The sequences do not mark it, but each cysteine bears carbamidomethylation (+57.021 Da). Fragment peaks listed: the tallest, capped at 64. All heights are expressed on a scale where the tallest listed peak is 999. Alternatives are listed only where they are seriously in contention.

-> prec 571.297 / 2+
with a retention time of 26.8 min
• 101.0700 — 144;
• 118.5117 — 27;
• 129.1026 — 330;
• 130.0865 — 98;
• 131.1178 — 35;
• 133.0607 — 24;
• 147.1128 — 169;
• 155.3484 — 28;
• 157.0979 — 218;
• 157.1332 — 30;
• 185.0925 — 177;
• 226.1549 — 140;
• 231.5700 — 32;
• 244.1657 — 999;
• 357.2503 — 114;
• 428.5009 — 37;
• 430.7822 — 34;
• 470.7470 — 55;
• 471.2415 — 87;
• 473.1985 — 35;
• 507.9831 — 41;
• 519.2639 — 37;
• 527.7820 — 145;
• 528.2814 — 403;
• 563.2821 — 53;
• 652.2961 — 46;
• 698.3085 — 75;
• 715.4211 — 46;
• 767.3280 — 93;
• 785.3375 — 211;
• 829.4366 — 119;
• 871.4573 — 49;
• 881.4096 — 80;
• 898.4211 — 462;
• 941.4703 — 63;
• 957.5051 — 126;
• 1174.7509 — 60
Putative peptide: SPQDNKDIPK
Match probability: 99%
Not ruled out: none
Molecular formula: C48H80N14O18
Monoisotopic mass: 1140.5775 Da
Share of listed intensity explained: 79%
Protein: Dynein axonemal heavy chain 7 (Dhc36C, A0A6H2EJG3)
Residues: 3348-3357
Organism: Drosophila melanogaster
Neutral mass: 1140.579 Da
Order taken from the database: D4-D7
Peak identities:
Q immonium	101.0700
y(1)-H2O	129.1026
y(1)-NH3	130.0865
y(1)	147.1128
a(2)	157.0979
b(2)	185.0925
y(2)-H2O	226.1549
y(2)	244.1657
y(3)	357.2503
y(8)-NH3++	470.7470
int(DNKD)	473.1985
y(9)-NH3++	519.2639
y(9)++	527.7820
b(6)-H2O	652.2961
int(PQDNKD)	698.3085
b(7)-H2O	767.3280
b(7)	785.3375
y(7)	829.4366
b(8)-NH3	881.4096
b(8)	898.4211
y(8)	957.5051

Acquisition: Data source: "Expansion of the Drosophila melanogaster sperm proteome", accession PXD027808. The specimen is from Drosophila melanogaster. Digested with trypsin. The mass spectrometer was Q Exactive.